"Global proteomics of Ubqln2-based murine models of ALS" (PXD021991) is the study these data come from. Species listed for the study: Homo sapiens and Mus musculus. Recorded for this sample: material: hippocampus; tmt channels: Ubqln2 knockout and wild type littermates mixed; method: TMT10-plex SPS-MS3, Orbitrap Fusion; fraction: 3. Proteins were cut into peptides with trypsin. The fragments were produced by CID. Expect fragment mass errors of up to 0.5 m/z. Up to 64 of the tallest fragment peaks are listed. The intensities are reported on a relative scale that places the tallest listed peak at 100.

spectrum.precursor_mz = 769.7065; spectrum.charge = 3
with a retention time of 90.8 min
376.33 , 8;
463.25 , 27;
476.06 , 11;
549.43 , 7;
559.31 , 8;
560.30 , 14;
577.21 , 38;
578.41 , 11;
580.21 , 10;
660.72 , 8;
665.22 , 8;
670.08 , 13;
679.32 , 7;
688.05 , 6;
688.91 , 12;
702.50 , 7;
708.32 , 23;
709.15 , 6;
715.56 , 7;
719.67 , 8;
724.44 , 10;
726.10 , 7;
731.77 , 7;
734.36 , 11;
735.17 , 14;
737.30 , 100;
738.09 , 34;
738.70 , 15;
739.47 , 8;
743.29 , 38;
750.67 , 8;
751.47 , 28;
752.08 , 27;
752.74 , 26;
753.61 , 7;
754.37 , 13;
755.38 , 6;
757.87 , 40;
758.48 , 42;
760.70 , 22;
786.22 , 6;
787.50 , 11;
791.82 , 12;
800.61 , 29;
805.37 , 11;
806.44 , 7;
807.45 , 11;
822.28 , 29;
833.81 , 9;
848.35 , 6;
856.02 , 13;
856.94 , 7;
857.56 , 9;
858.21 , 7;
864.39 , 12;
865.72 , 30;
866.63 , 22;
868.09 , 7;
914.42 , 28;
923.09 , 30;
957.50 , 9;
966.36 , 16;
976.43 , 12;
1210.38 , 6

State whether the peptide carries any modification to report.
Yes. To be listed: a TMT 6/10/11-plex tag on K18.

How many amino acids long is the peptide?
It contains 18 residues.

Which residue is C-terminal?
That is lysine (K).

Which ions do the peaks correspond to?
758.48 -> y11-H2O²⁺, 743.29 -> b13²⁺, 577.21 -> y3, 865.72 -> b15²⁺, 923.09 -> b16²⁺, 800.61 -> b14²⁺, 822.28 -> y5, 463.25 -> y2, 708.32 -> y4, 966.36 -> b17²⁺, 560.30 -> y3-NH3, 976.43 -> b9, 864.39 -> y13²⁺, 805.37 -> y5-NH3, 734.36 -> b13-H2O²⁺, 580.21 -> b5, 957.50 -> b17-H2O²⁺, 559.31 -> y3-H2O, 376.33 -> y1, 549.43 -> y7²⁺, 679.32 -> b12²⁺, 806.44 -> y5-NH3 M+1, 731.77 -> y17³⁺, 1210.38 -> b11, 709.15 -> y4 M+1

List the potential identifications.
NLTHNPPSDFSFQNMNSK[TMT6plex]
Match probability: 99%

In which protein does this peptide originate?
Serine/threonine-protein kinase 38-like (STK38L, Q9Y2H1, Homo sapiens), residues 249 to 266; the same sequence is also encoded elsewhere (other genes: 1).

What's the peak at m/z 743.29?
Ion b13²⁺ is the peak at m/z 743.29: the first 13 residues (NLTHNPPSDFSFQ), charge 2+.